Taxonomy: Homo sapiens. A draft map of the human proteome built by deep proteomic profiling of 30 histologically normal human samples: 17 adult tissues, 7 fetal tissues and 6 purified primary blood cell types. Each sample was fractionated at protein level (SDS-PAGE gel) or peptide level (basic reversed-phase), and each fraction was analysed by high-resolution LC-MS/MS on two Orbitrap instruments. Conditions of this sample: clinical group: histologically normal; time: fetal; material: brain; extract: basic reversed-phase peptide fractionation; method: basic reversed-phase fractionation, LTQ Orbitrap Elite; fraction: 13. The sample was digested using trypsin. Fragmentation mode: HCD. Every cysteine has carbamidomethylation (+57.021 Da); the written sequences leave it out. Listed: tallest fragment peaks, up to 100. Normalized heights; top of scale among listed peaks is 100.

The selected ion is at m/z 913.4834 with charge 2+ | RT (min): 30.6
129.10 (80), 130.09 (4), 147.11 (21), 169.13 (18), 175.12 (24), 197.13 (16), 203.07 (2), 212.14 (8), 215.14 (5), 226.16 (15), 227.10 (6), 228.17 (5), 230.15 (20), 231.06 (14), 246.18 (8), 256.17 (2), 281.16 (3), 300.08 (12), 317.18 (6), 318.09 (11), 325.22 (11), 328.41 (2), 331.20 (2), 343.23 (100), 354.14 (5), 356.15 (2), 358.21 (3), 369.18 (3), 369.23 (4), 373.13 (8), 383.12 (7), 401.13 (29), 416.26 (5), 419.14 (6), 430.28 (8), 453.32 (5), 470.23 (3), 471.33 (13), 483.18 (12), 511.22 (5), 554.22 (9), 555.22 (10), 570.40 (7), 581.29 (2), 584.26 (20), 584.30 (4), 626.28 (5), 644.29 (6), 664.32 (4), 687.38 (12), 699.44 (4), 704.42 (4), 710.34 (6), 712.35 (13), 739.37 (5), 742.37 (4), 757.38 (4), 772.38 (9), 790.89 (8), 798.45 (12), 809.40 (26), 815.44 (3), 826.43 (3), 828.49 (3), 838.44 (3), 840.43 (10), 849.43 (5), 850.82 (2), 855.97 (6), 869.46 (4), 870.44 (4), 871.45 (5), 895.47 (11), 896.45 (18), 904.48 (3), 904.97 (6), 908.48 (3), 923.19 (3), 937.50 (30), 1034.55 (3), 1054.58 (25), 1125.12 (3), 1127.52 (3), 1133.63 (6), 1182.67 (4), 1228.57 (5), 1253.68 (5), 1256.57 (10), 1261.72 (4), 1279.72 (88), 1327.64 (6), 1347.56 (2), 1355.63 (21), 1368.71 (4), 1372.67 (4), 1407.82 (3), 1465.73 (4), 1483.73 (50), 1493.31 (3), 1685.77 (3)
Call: DDSTKPKPEEEVKPVK
ID confidence: high, 99%
Modifications: none | Theoretical neutral mass: 1824.9469 Da | Cleavages seen: 14 of 15 | Protein match: BRO1 domain-containing protein BROX (BROX, Q5VW32) | Protein positions: 381-396 | Species: Homo sapiens
Fragment ions:
147.11	y1
246.18	y2
343.23	y3
471.33	y4
570.40	y5
699.44	y6
828.49	y7
1054.58	y9
1182.67	y10
1279.72	y11
1407.82	y12
704.42	y12++
798.45	y14++
855.97	y15++
231.06	b2
318.09	b3
419.14	b4
644.29	b6
772.38	b7
1127.52	b10
1256.57	b11
1355.63	b12
1483.73	b13
742.37	b13++
790.89	b14++
840.43	b15++
129.10	y1-H2O
130.09	y1-NH3
228.17	y2-H2O
325.22	y3-H2O
453.32	y4-H2O
1261.72	y11-H2O
300.08	b3-H2O
401.13	b4-H2O
626.28	b6-H2O
203.07	a2
1228.57	a11
1327.64	a12
904.48	parent-H2O++
904.97	parent-NH3++
169.13	internal PV-CO
197.13	internal PV
212.14	internal TK-H2O
226.16	internal KP
227.10	internal PE
230.15	internal TK
317.18	internal STK
356.15	internal PEE
581.29	internal PKPEE
584.26	internal PEEEV
710.34	internal PKPEEE
712.35	internal PEEEVK